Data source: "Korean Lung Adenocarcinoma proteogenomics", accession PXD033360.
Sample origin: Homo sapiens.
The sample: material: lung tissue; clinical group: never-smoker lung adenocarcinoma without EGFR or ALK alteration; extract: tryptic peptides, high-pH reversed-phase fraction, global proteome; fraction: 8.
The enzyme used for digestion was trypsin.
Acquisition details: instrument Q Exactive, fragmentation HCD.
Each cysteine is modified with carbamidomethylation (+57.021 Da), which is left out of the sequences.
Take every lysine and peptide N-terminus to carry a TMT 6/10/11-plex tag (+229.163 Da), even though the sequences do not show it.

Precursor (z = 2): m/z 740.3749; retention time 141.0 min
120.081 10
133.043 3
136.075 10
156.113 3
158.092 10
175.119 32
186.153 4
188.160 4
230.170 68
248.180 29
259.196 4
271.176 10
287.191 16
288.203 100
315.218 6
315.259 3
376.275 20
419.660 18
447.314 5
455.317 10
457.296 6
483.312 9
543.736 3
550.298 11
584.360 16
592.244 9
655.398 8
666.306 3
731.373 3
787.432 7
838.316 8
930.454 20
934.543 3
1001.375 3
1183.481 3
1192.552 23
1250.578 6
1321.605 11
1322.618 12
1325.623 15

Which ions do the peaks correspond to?
y1 +R (175.119) | y2 +L (288.203) | y4 +FD (550.298) | b1 +G (287.191) | b3 +PV (483.312) | b4 +T (584.360) | b5 +A (655.398) | b7 +CD (930.454) | b9 +FD (1192.552) | y1-NH3 (158.092) | y2-NH3 (271.176) | a1 (259.196) | a3 (455.317) | precursor-H2O++ (731.373) | F immonium (120.081) | C(cam) immonium (133.043) | cleaved tag (230.170)

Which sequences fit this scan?
GPVTACDFDLR (prob. 99%)

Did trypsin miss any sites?
None.

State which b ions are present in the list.
b1, b3, b4, b5, b7 and b9.

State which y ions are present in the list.
y1, y2 and y4.

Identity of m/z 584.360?
The peak at m/z 584.360 belongs to b4, i.e. the first 4 residues (GPVT), charge 1+.